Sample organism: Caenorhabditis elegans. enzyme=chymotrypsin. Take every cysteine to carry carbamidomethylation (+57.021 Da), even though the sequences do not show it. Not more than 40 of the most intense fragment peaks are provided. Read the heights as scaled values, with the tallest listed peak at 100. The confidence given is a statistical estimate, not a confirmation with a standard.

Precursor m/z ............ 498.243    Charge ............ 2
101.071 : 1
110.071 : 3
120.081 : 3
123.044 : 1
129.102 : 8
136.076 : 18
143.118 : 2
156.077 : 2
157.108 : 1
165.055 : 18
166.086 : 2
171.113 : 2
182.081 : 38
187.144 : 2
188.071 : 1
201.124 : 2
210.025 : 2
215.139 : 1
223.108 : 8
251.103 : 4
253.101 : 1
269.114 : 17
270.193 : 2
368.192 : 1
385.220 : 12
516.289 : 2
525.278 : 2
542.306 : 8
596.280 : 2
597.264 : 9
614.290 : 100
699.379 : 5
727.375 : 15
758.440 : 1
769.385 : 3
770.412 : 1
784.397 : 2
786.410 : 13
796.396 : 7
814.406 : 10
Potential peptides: {"RLDNDLSY": 0.99}
PTMs: none | Calculated monoisotopic mass: 994.4720 Da | Explained intensity: 77% | Backbone bonds with an ion: 5 of 7 | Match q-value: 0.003 | Protein: Large ribosomal subunit protein bL19m (mrpl-19, Q95Y83) | Protein positions: 156-163 | Protein's organism: Caenorhabditis elegans | Neutral mass: 994.471 Da | Residues whose order the peaks leave open: R1-L2, N4-D5
Peak identities:
| m/z | ion |
|---|---|
| 614.29 | b(5) |
| 182.08 | y(1) |
| 136.08 | imm(Y) |
| 269.11 | y(2) |
| 727.38 | b(6) |
| 786.41 | a(7) |
| 385.22 | b(3) |
| 814.41 | b(7) |
| 597.26 | b(5)-NH3 |
| 796.40 | b(7)-H2O |
| 699.38 | a(6) |
| 251.10 | y(2)-H2O |
| 270.19 | b(2) |
| 201.12 | internal-LS |
| 596.28 | b(5)-H2O |
| 368.19 | b(3)-NH3 |